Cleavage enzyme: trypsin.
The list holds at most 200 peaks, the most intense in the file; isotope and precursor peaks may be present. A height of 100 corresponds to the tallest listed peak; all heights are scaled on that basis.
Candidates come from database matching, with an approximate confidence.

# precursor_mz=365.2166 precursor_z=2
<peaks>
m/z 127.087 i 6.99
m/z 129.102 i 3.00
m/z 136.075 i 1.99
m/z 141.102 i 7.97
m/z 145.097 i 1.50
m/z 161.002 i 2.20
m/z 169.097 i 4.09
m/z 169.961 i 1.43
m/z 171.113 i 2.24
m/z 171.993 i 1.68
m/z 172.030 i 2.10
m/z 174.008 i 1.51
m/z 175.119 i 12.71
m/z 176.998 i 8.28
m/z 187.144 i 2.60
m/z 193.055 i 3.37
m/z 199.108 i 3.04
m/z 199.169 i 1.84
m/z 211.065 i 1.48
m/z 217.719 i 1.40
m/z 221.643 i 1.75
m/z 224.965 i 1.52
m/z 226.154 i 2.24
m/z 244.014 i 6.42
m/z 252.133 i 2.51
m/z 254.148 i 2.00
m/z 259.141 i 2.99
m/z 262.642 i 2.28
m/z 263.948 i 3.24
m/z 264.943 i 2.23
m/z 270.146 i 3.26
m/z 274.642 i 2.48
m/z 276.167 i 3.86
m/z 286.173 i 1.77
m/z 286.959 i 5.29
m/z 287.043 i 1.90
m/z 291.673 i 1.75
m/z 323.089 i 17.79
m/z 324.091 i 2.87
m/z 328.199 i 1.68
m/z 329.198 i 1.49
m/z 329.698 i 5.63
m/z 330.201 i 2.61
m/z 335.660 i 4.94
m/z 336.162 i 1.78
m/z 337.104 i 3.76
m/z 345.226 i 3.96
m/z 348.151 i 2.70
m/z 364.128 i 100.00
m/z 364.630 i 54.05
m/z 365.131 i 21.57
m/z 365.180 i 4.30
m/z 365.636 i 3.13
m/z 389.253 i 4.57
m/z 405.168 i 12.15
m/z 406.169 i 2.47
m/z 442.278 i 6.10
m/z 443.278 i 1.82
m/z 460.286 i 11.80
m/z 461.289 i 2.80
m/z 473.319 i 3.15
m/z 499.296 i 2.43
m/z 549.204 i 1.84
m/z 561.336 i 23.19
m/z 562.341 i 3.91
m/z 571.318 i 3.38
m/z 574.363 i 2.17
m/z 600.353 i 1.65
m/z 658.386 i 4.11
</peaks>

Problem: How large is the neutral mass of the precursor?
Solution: The neutral mass is 728.419 Da, from (m/z − 1.00728) × 2.

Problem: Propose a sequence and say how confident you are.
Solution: APTAITR
Probability: 99%

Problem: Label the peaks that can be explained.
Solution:
  141.10 a2
  169.10 b2
  175.12 y1
  221.64 y4-H2O^2
  252.13 b3-H2O
  259.14 y2-NH3
  270.15 b3
  276.17 y2
  329.70 y6^2
  330.20 y6^2 M+1
  389.25 y3
  442.28 y4-H2O
  443.28 y4-H2O M+1
  460.29 y4
  461.29 y4 M+1
  561.34 y5
  562.34 y5 M+1
  658.39 y6

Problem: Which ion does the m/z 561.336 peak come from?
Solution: The ion y5 gives the peak at m/z 561.336; it corresponds to the last 5 residues (TAITR), charge 1+.

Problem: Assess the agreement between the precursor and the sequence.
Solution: m/z calculated: 365.2163. Resulting error: +0.8 ppm.

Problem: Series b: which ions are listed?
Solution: b2 and b3.